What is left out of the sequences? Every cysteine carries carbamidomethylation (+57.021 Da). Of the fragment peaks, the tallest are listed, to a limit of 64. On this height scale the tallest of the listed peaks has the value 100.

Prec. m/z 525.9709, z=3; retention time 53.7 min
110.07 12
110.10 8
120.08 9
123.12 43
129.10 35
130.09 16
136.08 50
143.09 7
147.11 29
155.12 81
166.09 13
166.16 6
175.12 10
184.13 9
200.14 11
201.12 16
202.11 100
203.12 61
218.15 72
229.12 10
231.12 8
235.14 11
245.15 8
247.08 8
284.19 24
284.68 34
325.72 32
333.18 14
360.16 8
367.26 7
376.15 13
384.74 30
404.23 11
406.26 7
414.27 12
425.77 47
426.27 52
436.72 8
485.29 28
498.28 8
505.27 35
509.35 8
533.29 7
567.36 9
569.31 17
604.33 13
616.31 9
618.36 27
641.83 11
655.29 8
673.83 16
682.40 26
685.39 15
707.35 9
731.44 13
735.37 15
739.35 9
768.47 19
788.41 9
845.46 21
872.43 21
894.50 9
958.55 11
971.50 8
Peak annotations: 136.08 is imm. Y, 175.12 is y1, 404.23 is y4, 498.28 is b4, 505.27 is y5, 569.31 is b5, 618.36 is y6, 682.40 is b6, 731.44 is y7, 845.46 is b7, 894.50 is y8, 958.55 is b8
Top hit: RVNQALYLITTGAR
Est. probability: 0.99
Lower-ranked matches: -
Modifications: none; Formula: C69H118N22O20; Calculated mass: 1574.8893 Da; Mass error: +1.0 ppm; Cleavages seen: 8 of 13; Protein: Small ribosomal subunit protein uS7 domain-containing protein (Esi_0046_0090, D7G1X8); Species: Ectocarpus siliculosus
Likely also present: VMDLM(+15.99)VHMATVDAK (3+), giving 147.11 is y1, 218.15 is y2, 231.12 is b2, 333.18 is y3, 533.29 is y5, 604.33 is y6, 735.37 is y7, 872.43 is y8, 971.50 is y9

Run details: The sample was prepared from Ectocarpus siliculosus. Sample details: strain: Ec32; material: histones from isolated nuclei; extract: acid-extracted histones, SDS-PAGE gel band, protease digest. Peptides were generated by digestion with trypsin. The instrument was Q Exactive HF-X, and the fragmentation method was HCD.